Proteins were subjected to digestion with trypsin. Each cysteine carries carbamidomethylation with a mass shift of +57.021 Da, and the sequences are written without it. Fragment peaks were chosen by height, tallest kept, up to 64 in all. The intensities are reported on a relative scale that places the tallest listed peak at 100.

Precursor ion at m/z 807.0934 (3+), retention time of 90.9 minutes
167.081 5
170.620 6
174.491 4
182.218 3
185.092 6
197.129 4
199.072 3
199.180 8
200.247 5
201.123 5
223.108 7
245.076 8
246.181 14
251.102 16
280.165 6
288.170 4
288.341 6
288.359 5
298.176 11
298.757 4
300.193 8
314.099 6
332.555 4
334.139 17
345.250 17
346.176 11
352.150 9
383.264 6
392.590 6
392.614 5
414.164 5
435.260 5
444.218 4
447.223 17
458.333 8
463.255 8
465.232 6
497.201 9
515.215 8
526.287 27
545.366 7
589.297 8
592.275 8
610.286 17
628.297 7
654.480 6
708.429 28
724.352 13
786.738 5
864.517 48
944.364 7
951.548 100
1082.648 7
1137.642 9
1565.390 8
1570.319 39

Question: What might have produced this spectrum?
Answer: YSYTLPSLIDESVSGVYSLVVK, 99%

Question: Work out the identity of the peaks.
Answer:
167.08,internal PS-H2O
185.09,internal PS
201.12,internal SL
223.11,a2
245.08,internal DE
246.18,y2
251.10,b2
280.17,internal LPS-H2O
298.18,internal LPS
300.19,internal SLV
334.14,internal SYT-H2O
345.25,y3
352.15,internal SYT
414.16,b3
458.33,y4
463.26,internal VYSL
465.23,internal SYTL
497.20,b4-H2O
515.22,b4
526.29,internal PSLID
545.37,y5
610.29,b5-H2O
628.30,b5
708.43,y6
864.52,y8
951.55,y9
1137.64,y11

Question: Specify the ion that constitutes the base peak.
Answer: m/z 951.548, ion y9, the last 9 residues (SGVYSLVVK), charge 1+.

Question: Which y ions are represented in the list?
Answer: y2, y3, y4, y5, y6, y8, y9 and y11.